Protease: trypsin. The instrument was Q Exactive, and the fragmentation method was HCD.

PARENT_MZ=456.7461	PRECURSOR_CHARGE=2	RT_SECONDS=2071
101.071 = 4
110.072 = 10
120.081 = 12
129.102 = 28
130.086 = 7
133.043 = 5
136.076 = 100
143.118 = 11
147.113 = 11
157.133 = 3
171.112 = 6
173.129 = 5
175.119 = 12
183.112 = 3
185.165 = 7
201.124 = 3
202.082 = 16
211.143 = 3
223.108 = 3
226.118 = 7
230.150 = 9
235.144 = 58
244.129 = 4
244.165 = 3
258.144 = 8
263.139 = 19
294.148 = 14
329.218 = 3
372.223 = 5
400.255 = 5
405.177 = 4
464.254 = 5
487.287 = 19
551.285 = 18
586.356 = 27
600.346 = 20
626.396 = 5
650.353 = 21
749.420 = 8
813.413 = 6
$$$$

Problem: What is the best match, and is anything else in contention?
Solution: VYVSGLM(ox)K, 0.99

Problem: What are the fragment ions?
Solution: 129.102 (y(1)-H2O) | 130.086 (y(1)-NH3) | 136.076 (immonium Y) | 143.118 (int. GL-CO) | 147.113 (y(1)) | 171.112 (int. GL) | 226.118 (int. VSG-H2O) | 230.150 (y(2)-CH4SO) | 235.144 (a(2)) | 244.129 (int. VSG) | 258.144 (int. SGL) | 263.139 (b(2)) | 294.148 (y(2)) | 400.255 (y(4)-CH4SO) | 405.177 (int. SGLM(ox)) | 464.254 (y(4)) | 487.287 (y(5)-CH4SO) | 551.285 (y(5)) | 586.356 (y(6)-CH4SO) | 650.353 (y(6)) | 749.420 (y(7)-CH4SO) | 813.413 (y(7))

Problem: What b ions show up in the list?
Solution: b2.

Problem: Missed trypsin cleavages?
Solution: No site was missed.

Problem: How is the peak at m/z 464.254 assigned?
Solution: It is y(4) at m/z 464.254: the last 4 residues (GLMK), charge 1+.